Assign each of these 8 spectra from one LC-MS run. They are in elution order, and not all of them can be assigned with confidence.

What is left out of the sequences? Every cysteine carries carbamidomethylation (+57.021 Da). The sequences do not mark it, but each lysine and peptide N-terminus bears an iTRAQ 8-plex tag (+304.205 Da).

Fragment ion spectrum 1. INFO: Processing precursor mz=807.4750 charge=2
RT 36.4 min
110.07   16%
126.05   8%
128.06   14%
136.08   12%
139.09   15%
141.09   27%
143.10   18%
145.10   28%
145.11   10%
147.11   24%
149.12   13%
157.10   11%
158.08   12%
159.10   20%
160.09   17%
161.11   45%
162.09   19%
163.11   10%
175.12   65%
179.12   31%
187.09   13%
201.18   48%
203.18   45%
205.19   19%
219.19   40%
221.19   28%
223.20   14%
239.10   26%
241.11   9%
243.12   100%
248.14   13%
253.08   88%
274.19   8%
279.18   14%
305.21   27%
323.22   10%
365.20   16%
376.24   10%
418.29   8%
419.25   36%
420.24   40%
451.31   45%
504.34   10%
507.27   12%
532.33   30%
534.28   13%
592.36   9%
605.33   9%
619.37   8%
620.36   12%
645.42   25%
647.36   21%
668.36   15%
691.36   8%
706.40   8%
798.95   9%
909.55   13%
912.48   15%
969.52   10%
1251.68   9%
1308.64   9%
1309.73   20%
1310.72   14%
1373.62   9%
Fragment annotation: no ion series assigned
Proposed sequence: no reliable match

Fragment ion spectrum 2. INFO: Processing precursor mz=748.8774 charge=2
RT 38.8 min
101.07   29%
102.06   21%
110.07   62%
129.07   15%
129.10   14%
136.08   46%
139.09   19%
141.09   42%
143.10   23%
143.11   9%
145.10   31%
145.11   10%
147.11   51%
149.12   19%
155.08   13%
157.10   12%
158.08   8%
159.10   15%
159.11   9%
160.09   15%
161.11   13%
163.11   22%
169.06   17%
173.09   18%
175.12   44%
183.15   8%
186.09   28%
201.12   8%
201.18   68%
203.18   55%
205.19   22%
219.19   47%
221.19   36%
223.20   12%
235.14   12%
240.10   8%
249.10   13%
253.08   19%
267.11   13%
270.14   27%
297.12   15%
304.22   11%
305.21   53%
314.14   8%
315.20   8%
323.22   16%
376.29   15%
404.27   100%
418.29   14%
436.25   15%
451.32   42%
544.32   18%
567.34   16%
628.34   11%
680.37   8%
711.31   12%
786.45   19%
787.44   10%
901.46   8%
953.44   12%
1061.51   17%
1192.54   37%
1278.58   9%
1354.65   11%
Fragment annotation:
y1: 175.12
y5: 544.32
y7: 786.45
y8: 901.46
y9: 1061.51
b1: 436.25
b3: 711.31
b5: 953.44
Q immonium: 101.07
E immonium: 102.06
Proposed sequence: MCDLELAGQR
Posterior probability: 70%
Could also be: -

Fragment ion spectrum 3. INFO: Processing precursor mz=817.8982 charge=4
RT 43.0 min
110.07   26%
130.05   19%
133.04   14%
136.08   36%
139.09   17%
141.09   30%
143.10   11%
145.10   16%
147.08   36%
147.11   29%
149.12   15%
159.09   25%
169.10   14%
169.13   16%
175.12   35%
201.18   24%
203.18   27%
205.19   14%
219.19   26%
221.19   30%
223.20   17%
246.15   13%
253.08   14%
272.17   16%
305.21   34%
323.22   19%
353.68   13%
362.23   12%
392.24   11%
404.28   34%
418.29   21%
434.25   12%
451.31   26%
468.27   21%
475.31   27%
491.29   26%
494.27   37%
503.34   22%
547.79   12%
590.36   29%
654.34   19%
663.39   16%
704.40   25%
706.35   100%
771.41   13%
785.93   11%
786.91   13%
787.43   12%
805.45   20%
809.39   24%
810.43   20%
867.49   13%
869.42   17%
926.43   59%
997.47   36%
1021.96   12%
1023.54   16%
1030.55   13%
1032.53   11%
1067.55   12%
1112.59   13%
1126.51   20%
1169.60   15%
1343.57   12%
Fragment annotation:
y1: 175.12
y2: 272.17
y8: 771.41
y18++: 1021.96
b1: 491.29
b2: 590.36
b3: 704.40
b4: 805.45
b7: 1030.55
b4-H2O: 787.43
H immonium: 110.07
W immonium: 159.09
Proposed sequence: WVNTPAGPVWDTQEHSEQMSGGNLAPR
Posterior probability: 90%
Could also be: -
Chemical formula: C135[13C]7H214N41[15N]O45S
Calculated mass: 3267.5674 Da
Share of listed intensity explained: 18%

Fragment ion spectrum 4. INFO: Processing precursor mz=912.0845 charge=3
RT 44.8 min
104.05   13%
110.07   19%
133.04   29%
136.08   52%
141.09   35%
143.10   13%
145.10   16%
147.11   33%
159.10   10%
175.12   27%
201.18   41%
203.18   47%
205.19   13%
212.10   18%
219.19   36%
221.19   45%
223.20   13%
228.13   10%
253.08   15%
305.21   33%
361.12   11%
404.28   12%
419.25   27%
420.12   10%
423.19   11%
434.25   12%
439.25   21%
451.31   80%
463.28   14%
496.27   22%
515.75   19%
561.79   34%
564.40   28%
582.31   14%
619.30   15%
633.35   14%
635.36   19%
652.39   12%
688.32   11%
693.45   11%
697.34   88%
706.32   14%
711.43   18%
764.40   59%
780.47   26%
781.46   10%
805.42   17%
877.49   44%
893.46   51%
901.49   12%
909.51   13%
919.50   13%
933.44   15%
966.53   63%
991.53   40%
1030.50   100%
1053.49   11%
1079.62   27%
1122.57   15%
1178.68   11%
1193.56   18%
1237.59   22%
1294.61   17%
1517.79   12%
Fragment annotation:
y1: 175.12
y5: 706.32
y7: 933.44
y8: 1030.50
y8++: 515.75
y9: 1193.56
y10: 1294.61
b1: 419.25
b2: 582.31
b3: 697.34
b5: 893.46
b6: 1053.49
internal CGSD: 420.12
C(cam) immonium: 133.04
Y immonium: 136.08
Proposed sequence: NYDPVCGSDGATYPNLCELER
Posterior probability: 99%
Could also be: -
Chemical formula: C108[13C]7H176N31[15N]O41S2
Calculated mass: 2733.2317 Da
Share of listed intensity explained: 30%

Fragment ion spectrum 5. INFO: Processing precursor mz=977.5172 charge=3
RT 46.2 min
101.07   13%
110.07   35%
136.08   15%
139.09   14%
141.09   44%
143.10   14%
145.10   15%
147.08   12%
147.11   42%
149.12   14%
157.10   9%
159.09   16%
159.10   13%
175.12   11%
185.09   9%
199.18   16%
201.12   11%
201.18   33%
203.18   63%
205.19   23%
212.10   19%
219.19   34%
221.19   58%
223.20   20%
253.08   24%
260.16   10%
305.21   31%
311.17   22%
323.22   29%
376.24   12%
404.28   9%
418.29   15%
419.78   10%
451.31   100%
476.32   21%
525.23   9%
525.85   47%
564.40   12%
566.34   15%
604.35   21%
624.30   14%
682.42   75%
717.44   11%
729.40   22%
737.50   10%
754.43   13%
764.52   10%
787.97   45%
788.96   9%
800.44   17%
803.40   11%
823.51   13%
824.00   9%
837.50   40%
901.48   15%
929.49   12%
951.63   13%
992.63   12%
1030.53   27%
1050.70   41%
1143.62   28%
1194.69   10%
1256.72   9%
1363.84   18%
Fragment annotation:
y1: 451.31
y2: 564.40
y4: 764.52
y6: 992.63
y8: 1194.69
b1: 418.29
b11-H2O++: 803.40
Q immonium: 101.07
H immonium: 110.07
Y immonium: 136.08
Proposed sequence: IIQHEDYN[Deamidated]GFTISN[Deamidated]DISLLK
Posterior probability: 25%
Could also be: -

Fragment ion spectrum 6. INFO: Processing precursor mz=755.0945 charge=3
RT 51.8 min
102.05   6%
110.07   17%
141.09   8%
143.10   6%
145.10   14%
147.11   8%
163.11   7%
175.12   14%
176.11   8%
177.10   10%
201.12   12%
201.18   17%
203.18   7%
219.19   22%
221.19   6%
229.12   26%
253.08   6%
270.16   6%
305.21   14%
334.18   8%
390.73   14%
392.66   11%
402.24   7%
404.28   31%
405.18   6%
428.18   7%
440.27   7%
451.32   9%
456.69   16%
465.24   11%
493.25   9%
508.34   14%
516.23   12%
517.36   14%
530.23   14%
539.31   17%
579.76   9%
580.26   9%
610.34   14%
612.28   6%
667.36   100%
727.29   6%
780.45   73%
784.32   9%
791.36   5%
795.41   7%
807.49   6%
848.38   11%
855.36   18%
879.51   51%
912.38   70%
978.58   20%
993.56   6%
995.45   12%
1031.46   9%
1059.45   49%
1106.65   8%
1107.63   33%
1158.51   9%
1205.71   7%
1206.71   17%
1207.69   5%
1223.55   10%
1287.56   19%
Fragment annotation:
y1: 175.12
y4: 402.24
y5: 539.31
y5++: 270.16
y6: 610.34
y8: 780.45
y8++: 390.73
y9++: 440.27
b6: 879.51
b7: 993.56
H immonium: 110.07
Proposed sequence: TGTLTTNRMTVVAAHIGGR picked at isotope +3
Posterior probability: 75%
Could also be: -

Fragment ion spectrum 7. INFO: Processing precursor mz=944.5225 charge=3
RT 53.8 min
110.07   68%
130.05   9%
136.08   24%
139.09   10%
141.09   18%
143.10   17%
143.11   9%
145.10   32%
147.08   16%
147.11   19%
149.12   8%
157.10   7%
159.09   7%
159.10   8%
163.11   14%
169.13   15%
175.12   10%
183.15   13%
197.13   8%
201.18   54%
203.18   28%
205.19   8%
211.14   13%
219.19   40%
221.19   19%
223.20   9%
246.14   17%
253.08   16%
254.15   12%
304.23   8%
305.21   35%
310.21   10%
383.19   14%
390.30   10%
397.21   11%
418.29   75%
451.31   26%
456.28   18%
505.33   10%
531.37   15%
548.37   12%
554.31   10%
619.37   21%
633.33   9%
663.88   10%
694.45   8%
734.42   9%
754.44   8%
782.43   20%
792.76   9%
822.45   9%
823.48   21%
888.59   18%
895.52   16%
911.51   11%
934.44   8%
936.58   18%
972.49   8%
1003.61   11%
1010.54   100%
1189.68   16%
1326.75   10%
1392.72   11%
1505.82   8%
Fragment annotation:
y1: 147.08
y2: 246.14
y4: 456.28
y5: 888.59
y6: 1003.61
y7: 1189.68
y8: 1326.75
y8++: 663.88
y13++: 911.51
b1: 418.29
b2: 505.33
b3: 619.37
b4: 782.43
b5: 895.52
b6: 1010.54
b10: 1392.72
b11: 1505.82
b14++: 972.49
y1-NH3: 130.05
a1: 390.30
a4: 754.44
internal VG: 157.10
internal PV-CO: 169.13
internal PI-CO: 183.15
internal PV: 197.13
internal PI: 211.14
internal PVG: 254.15
internal PIV: 310.21
internal PVGE: 383.19
internal PVGELH: 633.33
internal WDK: 734.42
H immonium: 110.07
Y immonium: 136.08
W immonium: 159.09
Proposed sequence: LSNYLDPVGELHWDKPIVQ
Posterior probability: 99%
Could also be: -
Chemical formula: C117[13C]14H203N31[15N]2O36
Calculated mass: 2830.5479 Da
Share of listed intensity explained: 55%

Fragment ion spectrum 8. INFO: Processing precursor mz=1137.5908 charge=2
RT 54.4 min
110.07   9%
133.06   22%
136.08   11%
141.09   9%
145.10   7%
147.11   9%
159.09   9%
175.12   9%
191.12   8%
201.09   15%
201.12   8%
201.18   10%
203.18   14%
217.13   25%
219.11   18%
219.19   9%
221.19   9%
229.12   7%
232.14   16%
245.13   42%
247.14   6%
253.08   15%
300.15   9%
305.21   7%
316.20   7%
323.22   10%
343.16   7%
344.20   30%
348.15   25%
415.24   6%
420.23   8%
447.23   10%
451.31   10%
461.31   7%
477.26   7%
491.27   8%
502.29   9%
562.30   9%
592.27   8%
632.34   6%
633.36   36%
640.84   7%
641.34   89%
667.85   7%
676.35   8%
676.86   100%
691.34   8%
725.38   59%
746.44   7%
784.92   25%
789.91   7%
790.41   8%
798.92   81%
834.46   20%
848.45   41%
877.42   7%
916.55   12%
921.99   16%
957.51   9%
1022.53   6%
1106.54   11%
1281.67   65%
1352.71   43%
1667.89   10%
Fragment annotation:
y1: 133.06
b1: 461.31
b3: 633.36
b4: 746.44
b6: 916.55
b9: 1281.67
b9++: 641.34
b10: 1352.71
b10++: 676.86
b11++: 725.38
b12++: 798.92
b13++: 848.45
b14++: 921.99
b15++: 957.51
y3-H2O: 343.16
b10-H2O++: 667.85
b12-H2O++: 789.91
b12-NH3++: 790.41
internal FA-CO: 191.12
internal AE: 201.09
internal LS: 201.12
internal PF-CO: 217.13
internal FA: 219.11
internal DI: 229.12
internal PF: 245.13
internal FV: 247.14
internal AEV: 300.15
internal PFV: 344.20
internal FAE: 348.15
internal VFAE: 447.23
internal PFVF: 491.27
internal PFVFA: 562.30
internal PFVFAE: 691.34
Y immonium: 136.08
Proposed sequence: RGDIGLSYDAPFVFAEVN
Posterior probability: 99%
Could also be: -
Chemical formula: C97[13C]7H156N25[15N]O31
Calculated mass: 2273.1635 Da
Share of listed intensity explained: 74%

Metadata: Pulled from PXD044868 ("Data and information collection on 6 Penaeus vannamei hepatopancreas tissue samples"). This sample is of Penaeus vannamei origin. Recorded for this sample: material: hepatopancreas; treatment: white spot syndrome virus infection; time: 12 h post infection. Digestion was done with trypsin. Measurements were performed with Q Exactive HF as the instrument.